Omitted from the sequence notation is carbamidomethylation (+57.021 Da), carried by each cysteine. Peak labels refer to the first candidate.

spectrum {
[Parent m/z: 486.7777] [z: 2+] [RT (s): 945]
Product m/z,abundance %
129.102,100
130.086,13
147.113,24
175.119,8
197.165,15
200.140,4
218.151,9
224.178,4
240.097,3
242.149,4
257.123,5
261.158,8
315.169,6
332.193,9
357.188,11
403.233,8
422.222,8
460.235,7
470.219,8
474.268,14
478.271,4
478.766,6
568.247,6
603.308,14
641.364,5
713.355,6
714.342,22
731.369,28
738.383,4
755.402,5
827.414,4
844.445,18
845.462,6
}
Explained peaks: y1 147.113 | y2 218.151 | y3 332.193 | y4 403.233 | y5 474.268 | y6 603.308 | y7 731.369 | y8 844.445 | b6 641.364 | b7 755.402 | y1-H2O 129.102 | y1-NH3 130.086 | y2-H2O 200.140 | y3-NH3 315.169 | y7-H2O 713.355 | y7-NH3 714.342 | y7-H2O 2+ 357.188 | y8-NH3 827.414 | b2-H2O 224.178 | b7-NH3 738.383 | precursor-NH3 2+ 478.271 | internal-IQ 242.149 | internal-AAN 257.123
Top candidate: KIQEAANAK (near certain)
Modified residues: none
Chemical formula: C41H73N13O14
Theoretical neutral mass: 971.5400 Da
Share of listed intensity explained: 81%
Bonds covered: 8 of 8
Observed mass: 971.541 Da
Order taken from the database: none

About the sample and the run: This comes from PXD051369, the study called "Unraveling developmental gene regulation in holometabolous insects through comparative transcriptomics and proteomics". Sample source (organism): Bombyx mori. Recorded for this sample: material: whole animal; time: egg, freshly laid (white); stage: egg. The sample was digested using trypsin. Fragmentation by HCD; spectra measured on Orbitrap Exploris 480.